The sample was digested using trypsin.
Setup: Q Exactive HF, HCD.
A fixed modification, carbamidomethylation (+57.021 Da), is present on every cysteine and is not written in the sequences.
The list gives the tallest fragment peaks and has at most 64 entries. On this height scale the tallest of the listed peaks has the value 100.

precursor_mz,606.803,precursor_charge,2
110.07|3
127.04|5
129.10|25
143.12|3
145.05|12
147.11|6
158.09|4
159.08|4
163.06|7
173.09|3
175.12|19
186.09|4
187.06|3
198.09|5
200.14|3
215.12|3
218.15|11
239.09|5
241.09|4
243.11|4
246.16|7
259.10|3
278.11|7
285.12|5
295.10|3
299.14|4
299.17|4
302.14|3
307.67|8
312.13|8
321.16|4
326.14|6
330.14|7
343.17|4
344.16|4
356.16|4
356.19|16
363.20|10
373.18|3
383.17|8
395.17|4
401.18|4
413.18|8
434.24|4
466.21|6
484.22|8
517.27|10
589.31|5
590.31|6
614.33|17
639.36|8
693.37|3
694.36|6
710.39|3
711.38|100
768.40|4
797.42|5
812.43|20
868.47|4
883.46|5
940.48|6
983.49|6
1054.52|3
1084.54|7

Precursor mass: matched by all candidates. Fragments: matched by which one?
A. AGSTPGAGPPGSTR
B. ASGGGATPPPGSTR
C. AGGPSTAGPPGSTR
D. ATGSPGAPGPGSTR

ASGGGATPPPGSTR, candidate B.

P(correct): 99%
Peak assignments: 711.38 = y7 | 812.43 = y8 | 175.12 = y1 | 614.33 = y6 | 356.19 = y7^2 | 363.20 = y3 | 517.27 = y5 | 312.13 = b5-H2O | 484.22 = b7-H2O | 383.17 = b6-H2O | 330.14 = b5 | 694.36 = y7-NH3 | 940.48 = y10 | 198.09 = b3-H2O | 883.46 = y9 | 186.09 = GGA internal | 401.18 = b6 | 243.11 = GGGA internal | 158.09 = y1-NH3 | 159.08 = b2 | 259.10 = SGGG internal | 302.14 = a5 | 173.09 = AT internal | 1054.52 = y12 | 373.18 = a6 | 693.37 = y7-H2O